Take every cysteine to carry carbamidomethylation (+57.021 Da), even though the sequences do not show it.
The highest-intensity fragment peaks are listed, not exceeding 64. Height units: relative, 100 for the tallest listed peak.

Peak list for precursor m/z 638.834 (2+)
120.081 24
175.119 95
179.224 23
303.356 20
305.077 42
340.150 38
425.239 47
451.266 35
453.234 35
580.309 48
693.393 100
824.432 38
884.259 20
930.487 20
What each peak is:
m/z 175.12: y1+
m/z 340.15: b3+
m/z 425.24: a4+
m/z 451.27: y3+
m/z 453.23: b4+
m/z 580.31: y4+
m/z 693.39: y5+
m/z 824.43: y6+
Candidates, best first: {"[Gln->pyro-Glu]-QLDLMIEYLR": "confident"}
Matched intensity: 74%; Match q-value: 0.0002; Observed mass: 1275.653 Da; Stretches of unproven order: Q1-D3, Y8-L9

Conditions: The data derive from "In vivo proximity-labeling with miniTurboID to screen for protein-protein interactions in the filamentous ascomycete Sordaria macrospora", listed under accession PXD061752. Sampled organism(s): Sordaria macrospora. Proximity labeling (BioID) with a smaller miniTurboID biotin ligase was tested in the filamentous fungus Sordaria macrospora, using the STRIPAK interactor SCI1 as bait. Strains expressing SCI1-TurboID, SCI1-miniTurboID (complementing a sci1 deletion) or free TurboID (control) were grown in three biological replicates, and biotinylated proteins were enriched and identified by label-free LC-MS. Recorded for this sample: material: mycelium, biotin affinity-enriched proteins; medium: Biomalt maize medium. Proteins were digested with trypsin. The instrument was Q Exactive HF. Charge deconvolution was applied to those fragments whose charge was readable.